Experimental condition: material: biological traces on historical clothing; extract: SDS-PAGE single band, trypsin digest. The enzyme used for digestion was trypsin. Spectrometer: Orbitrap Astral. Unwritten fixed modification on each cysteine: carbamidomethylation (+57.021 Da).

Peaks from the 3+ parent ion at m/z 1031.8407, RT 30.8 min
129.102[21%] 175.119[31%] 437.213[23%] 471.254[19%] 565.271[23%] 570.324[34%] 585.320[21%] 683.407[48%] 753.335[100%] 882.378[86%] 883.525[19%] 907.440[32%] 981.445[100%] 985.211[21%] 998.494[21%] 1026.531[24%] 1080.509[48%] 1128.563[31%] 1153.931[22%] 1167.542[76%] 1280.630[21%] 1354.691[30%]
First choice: VGKEGVITVEEGSGLDNELSVVEGMQFDR, 0.90
Modified residues: none | Elemental formula: C131H213N35O49S | Share of listed intensity explained: 82% | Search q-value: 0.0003 | Stretches of unproven order: V1-G5, T8-V9, E10-E18, G24-M25, F27-D28
Peak identities: a(2) = 129.102, y(1) = 175.119, y(3) = 437.213, b(5) = 471.254, y(4) = 565.271, b(6) = 570.324, b(7) = 683.407, y(6) = 753.335, y(7) = 882.378, b(9) = 883.525, b(18)++ = 907.440, y(8) = 981.445, b(20)-H2O++ = 998.494, y(9) = 1080.509, y(10) = 1167.542, y(11) = 1280.630